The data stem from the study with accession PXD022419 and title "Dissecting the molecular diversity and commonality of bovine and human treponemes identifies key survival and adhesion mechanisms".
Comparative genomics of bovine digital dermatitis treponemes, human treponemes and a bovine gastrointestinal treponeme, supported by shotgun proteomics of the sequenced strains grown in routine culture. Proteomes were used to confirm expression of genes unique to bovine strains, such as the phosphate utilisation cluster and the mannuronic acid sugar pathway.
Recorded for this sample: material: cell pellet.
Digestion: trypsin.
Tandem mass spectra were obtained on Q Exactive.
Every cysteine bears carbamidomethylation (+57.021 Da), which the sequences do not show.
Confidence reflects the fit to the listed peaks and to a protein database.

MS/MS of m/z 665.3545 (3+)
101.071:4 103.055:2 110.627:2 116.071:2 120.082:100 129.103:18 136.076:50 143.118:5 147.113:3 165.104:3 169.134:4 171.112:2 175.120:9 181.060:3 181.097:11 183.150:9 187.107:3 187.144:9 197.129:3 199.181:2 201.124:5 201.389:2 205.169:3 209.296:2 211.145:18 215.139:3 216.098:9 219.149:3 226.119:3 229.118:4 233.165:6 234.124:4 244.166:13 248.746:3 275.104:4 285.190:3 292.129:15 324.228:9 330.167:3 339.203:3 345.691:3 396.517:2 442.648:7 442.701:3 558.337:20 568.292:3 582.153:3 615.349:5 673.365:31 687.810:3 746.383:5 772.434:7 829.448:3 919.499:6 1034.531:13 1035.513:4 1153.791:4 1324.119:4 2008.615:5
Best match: YQPLLMTLDFVDVNGIR
Confidence: 0.99
Mods: none; Calculated mass: 1993.0343 Da; Precursor mass error: +3.7 ppm; Intensity explained: 70%; Backbone bonds with an ion: 9 of 16
Assignments:
175.120	y(1)
558.337	y(5)
673.365	y(6)
772.434	y(7)
919.499	y(8)
1034.531	y(9)
292.129	b(2)
615.349	b(5)
746.383	b(6)
275.104	b(2)-NH3
143.118	int(GI-CO)
171.112	int(GI)
183.150	int(PL-CO)
187.144	int(TL-CO)
197.129	int(TL-H2O)
201.124	int(LD-CO)
211.145	int(PL)
215.139	int(TL)
226.119	int(QP)
229.118	int(LD)
324.228	int(PLL)
330.167	int(TLD)
339.203	int(QPL)
101.071	imm Q
120.082	imm F
136.076	imm Y